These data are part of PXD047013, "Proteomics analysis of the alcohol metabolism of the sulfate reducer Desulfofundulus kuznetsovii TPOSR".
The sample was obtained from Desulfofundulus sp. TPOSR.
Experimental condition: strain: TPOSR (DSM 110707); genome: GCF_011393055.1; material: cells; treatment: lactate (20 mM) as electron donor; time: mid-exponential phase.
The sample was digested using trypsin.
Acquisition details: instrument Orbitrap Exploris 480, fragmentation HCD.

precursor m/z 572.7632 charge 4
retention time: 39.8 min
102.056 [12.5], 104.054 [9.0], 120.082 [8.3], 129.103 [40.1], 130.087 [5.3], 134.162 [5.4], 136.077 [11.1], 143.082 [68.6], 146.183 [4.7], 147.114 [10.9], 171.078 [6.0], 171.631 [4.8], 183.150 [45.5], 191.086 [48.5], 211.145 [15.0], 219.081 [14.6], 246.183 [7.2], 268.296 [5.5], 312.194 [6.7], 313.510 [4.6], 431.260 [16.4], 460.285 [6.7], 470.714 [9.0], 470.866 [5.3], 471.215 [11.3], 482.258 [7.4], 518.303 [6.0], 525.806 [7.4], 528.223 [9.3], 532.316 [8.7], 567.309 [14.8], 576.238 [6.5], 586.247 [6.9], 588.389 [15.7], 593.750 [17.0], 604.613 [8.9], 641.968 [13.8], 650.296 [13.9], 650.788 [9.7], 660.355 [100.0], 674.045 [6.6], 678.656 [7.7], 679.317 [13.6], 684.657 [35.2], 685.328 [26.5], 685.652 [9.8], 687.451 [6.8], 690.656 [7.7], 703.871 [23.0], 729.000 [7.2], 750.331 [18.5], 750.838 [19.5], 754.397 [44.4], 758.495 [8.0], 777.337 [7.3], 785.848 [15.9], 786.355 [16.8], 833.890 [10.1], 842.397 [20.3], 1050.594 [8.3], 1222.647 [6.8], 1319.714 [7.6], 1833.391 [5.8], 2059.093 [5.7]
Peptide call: SMEEKLAAEIMDAANNTGGAVK and a calcium ion in place of two protons (+37.947 Da), position not fixed by the fragments
Estimated probability: 90%
Protein: Small ribosomal subunit protein uS7 (rpsG, A0A1M6LYQ8)
Interpreted peaks:
y1 +K	147.114
y2 +V	246.183
y5 +GGA	431.260
y6 +T	532.316
y11++	528.223
y12++ +M	593.750
y13++ +I	650.296
y15++ +AE	750.331
y16++ +A	785.848
y17++ +L	842.397
y20+++ +EEK	690.656
b2 +SM	219.081
y1-H2O	129.103
y1-NH3	130.087
y16-NH3++	777.337
y17-NH3++	833.890
a2	191.086
Imm-E	102.056
Imm-M	104.054
y15++ isotope	750.838
y16++ isotope	786.355